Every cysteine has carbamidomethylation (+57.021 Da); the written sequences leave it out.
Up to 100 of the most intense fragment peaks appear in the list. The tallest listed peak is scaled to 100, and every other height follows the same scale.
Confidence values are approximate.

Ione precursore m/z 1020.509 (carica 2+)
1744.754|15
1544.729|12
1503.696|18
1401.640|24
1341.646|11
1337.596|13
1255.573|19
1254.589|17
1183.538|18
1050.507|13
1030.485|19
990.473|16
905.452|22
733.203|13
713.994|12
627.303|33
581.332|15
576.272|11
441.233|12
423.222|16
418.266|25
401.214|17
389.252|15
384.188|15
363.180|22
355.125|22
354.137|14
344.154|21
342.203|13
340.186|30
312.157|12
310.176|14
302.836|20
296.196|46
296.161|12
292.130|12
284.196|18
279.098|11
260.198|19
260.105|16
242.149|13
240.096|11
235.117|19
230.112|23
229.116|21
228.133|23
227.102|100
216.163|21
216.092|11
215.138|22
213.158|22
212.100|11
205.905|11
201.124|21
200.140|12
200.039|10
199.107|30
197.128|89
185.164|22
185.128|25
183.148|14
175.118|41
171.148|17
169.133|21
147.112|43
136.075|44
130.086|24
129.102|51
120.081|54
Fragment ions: 120.081 (imm F), 296.196 (b(3)), 136.075 (imm Y), 175.118 (y(1)), 1401.640 (y(12)), 905.452 (y(8)), 363.180 (y(3)), 1183.538 (y(10)), 171.148 (a(2))
Candidates, best first:
1. VVPELTFAYDNSLVEGMR (0.85)
2. another sequence or form (0.15)
Mods: none; Matched intensity: 19%; Protein match: Ribosome-binding factor A (rbfA, B4F2C0); Residues whose order the peaks leave open: V1-P3, E4-T6, F7-A8, Y9-D10, N11-E15, G16-M17

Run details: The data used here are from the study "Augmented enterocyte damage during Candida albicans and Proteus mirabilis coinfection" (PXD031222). Species listed for the study: Candida albicans and Proteus mirabilis HI4320. The sample: strain: HI4320; medium: KBM cell culture medium; treatment: none (unconditioned medium); time: 5 h. The protease here was trypsin. Spectra were acquired on Q Exactive HF.